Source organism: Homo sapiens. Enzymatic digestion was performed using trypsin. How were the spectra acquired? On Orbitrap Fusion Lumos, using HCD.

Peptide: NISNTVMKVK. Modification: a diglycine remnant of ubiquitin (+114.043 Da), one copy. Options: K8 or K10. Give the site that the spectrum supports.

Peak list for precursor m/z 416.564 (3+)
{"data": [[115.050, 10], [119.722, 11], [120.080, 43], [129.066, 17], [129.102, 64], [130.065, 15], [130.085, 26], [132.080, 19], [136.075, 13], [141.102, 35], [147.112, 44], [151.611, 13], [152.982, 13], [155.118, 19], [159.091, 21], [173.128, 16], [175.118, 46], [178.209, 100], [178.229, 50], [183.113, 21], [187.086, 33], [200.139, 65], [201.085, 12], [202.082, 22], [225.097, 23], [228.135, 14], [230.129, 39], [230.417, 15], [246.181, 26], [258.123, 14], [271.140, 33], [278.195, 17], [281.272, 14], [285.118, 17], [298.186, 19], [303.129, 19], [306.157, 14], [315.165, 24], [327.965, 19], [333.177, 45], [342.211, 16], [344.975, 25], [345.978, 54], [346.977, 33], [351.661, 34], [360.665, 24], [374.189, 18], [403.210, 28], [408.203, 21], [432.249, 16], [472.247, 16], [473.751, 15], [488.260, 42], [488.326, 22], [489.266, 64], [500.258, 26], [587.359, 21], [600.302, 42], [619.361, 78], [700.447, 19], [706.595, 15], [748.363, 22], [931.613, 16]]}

K8 accounts for y1 at 147.112 and y2 at 246.181, which K10 cannot do. Assigned site K8: NISNTVMK[GG]VK.

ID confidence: firm, 99%
Fragment assignments: 147.112 is y1, 246.181 is y2, 488.326 is y3, 619.361 is y4, 228.135 is b2, 315.165 is b3, 129.102 is y1-H2O, 130.085 is y1-NH3, 200.139 is a2